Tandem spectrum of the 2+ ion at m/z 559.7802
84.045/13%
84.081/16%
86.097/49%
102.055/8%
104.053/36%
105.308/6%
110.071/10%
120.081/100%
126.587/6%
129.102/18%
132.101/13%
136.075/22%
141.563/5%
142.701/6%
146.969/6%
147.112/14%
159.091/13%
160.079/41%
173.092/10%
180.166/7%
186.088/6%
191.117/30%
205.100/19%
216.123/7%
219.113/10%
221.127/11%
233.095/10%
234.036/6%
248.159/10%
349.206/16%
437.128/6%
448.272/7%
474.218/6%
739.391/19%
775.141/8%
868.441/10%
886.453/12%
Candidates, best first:
* MTFSGFVTTK (confident)
Modifications: none
Molecular formula: C51H79N11O15S
Calculated monoisotopic mass: 1117.5478 Da
Precursor error: -1.7 ppm
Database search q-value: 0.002
Species: Homo sapiens
Precursor neutral mass: 1117.546 Da
Fragment ions: 120.081 is immonium F, 104.053 is immonium M, 205.100 is a2, 739.391 is y7, 129.102 is y1-H2O, 84.081 is immonium K-NH3, 349.206 is y3, 147.112 is y1, 886.453 is y8, 868.441 is y8-H2O, 233.095 is b2, 248.159 is y2, 448.272 is y4

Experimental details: Source species: Homo sapiens. Sample conditions: material: kidney tumour tissue; clinical group: renal cell carcinoma; extract: HLA class I immunopeptides (W6/32 immunoprecipitation); fraction: 4. Note that the peptides were measured with no protease digestion. Mass spectrometer: Q Exactive HF.